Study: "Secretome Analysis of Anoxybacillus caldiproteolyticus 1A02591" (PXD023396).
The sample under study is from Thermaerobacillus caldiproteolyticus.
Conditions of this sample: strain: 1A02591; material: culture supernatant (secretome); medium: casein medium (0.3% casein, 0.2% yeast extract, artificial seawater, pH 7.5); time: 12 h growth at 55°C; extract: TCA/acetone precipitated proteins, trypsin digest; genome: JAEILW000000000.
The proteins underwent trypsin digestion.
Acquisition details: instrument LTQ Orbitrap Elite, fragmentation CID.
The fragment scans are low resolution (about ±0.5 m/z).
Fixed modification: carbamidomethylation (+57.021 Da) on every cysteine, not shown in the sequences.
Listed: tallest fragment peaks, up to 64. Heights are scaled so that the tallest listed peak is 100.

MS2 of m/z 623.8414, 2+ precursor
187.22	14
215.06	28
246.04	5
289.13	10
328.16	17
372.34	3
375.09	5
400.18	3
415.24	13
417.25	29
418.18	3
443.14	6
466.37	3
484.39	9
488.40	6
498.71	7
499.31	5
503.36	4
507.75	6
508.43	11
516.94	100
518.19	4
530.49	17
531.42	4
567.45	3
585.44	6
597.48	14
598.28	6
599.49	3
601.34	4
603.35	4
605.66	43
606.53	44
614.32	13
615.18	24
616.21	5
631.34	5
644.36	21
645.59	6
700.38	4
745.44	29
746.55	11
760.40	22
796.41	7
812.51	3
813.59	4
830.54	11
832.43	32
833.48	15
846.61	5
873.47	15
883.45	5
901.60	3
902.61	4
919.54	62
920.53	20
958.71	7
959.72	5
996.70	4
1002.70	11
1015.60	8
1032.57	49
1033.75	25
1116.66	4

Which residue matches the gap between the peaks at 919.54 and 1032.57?
Difference 113.03, in line with leucine or isoleucine (L/I) (residue mass 113.08).

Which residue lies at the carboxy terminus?
R, arginine.

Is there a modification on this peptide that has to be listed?
Nope.

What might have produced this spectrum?
1. TILSSTNLQNR - secure, 99%

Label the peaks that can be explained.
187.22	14 a2
215.06	28 b2
246.04	5 unassigned
289.13	10 y2
328.16	17 b3
372.34	3 unassigned
375.09	5 unassigned
400.18	3 y3-NH3
415.24	13 b4
417.25	29 y3
418.18	3 y3+i
443.14	6 unassigned
466.37	3 unassigned
484.39	9 b5-H2O
488.40	6 unassigned
498.71	7 unassigned
499.31	5 unassigned
503.36	4 unassigned
507.75	6 unassigned
508.43	11 unassigned
516.94	100 y9²⁺
518.19	4 unassigned
530.49	17 y4
531.42	4 y4+i
567.45	3 unassigned
585.44	6 b6-H2O
597.48	14 unassigned
598.28	6 unassigned
599.49	3 unassigned
601.34	4 unassigned
603.35	4 b6
605.66	43 unassigned
606.53	44 unassigned
614.32	13 unassigned
615.18	24 parent-H2O²⁺
616.21	5 unassigned
631.34	5 unassigned
644.36	21 y5
645.59	6 unassigned
700.38	4 b7-NH3
745.44	29 y6
746.55	11 y6+i
760.40	22 unassigned
796.41	7 unassigned
812.51	3 b8-H2O
813.59	4 b8-NH3
830.54	11 b8
832.43	32 y7
833.48	15 y7+i
846.61	5 unassigned
873.47	15 unassigned
883.45	5 unassigned
901.60	3 unassigned
902.61	4 unassigned
919.54	62 y8
920.53	20 y8+i
958.71	7 unassigned
959.72	5 unassigned
996.70	4 unassigned
1002.70	11 unassigned
1015.60	8 y9-NH3
1032.57	49 y9
1033.75	25 y9+i
1116.66	4 unassigned

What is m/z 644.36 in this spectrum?
The signal at m/z 644.36 is annotated y5: the last 5 residues (NLQNR), charge 1+.

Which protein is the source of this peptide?
Spore germination protein (HNR31_002846, A0A7W0BYT2), residues 227 to 237.

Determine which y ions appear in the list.
y2, y3, y4, y5, y6, y7, y8 and y9.

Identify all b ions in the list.
b2, b3, b4, b6 and b8.